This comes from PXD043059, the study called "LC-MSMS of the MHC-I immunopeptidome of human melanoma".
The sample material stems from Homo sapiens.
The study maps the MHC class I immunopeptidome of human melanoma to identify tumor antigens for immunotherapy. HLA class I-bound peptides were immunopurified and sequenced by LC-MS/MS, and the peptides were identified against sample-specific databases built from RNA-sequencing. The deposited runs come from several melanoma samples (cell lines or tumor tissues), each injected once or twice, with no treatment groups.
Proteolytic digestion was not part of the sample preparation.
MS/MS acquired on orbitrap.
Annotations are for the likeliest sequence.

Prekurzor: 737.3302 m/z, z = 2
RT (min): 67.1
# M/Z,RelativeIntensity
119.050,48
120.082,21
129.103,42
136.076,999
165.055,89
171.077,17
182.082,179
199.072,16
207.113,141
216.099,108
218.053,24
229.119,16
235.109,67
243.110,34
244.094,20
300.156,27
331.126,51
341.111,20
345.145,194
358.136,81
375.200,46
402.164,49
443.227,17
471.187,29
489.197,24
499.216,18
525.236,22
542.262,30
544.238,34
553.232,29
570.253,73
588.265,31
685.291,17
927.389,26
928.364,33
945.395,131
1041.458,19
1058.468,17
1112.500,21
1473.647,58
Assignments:
y_1 +Y 182.082
y_2 +Y 345.145
b_2 +NT 216.099
b_3 +D 331.126
b_4 +A 402.164
b_5 +S 489.197
b_6 +V 588.265
b_9 +NQD 945.395
b_2-NH3 199.072
b_5-H2O 471.187
b_6-H2O 570.253
b_9-H2O 927.389
b_9-NH3 928.364
b_10-NH3 1041.458
b_11-NH3 1112.500
precursor 1473.647
internal AY-CO 207.113
internal DI 229.119
internal AY 235.109
internal NQ 243.110
internal QD 244.094
internal DIA 300.156
internal NQD 358.136
imm. Y 136.076
Putative IDs:
1. NTDASVNQDIAYY (99%)
Formula: C63H92N16O25
Intensity explained: 83%
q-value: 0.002
Source protein: Nesprin-1 (SYNE1, Q8NF91)
Organism: Homo sapiens
Neutral mass: 1472.646 Da
Residues whose order the peaks leave open: N1-T2, N7-D9, I10-A11